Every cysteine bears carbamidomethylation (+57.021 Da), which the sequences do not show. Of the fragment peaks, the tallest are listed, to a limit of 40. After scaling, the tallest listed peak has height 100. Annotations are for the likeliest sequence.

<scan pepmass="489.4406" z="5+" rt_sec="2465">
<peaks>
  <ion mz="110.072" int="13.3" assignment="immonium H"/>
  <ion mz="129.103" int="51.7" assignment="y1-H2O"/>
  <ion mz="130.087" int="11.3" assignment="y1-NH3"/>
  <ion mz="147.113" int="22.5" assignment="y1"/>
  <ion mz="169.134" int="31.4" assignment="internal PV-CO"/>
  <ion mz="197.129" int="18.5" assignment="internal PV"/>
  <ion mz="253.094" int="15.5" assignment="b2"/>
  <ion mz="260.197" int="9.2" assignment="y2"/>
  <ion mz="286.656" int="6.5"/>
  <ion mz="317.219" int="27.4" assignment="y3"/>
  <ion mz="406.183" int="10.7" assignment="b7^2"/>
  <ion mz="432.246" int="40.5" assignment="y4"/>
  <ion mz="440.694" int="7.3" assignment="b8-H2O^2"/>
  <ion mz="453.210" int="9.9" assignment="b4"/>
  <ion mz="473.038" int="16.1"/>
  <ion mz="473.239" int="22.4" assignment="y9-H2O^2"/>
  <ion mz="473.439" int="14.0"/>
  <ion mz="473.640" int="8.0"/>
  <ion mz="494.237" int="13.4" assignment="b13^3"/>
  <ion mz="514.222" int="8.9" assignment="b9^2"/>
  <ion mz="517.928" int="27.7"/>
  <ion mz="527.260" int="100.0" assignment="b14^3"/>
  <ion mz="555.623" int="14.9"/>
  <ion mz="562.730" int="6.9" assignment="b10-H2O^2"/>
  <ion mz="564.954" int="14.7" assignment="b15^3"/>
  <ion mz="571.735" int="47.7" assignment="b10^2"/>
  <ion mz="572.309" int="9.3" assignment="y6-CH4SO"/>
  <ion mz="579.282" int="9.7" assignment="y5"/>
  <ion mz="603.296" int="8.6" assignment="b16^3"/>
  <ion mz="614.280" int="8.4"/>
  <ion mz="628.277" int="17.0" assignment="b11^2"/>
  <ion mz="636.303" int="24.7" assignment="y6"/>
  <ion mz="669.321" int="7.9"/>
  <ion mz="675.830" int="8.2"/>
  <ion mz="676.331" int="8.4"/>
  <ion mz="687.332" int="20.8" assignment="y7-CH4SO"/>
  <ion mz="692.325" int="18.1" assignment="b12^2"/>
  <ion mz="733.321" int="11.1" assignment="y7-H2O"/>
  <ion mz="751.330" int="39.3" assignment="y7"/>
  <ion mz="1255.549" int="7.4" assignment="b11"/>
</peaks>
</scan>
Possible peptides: {"HDSIKDDSEDLKPVIDGM[+15.9949]DGIK": 0.99}
Modified residues: oxidation on M18; Formula: C102H167N27O40S; Calculated monoisotopic mass: 2442.1584 Da; Precursor mass error: +3.3 ppm; Intensity explained: 84%; Cleavages seen: 16 of 21; From protein: Protein kinase C zeta type (PRKCZ, Q05513); Residues: 221-242; Species: Homo sapiens; Residues whose order the peaks leave open: H1-D2, S3-I4, K5-D7, S8-E9

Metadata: The sample was prepared from Homo sapiens. The proteins had been digested by trypsin. Tandem mass spectra were obtained by HCD.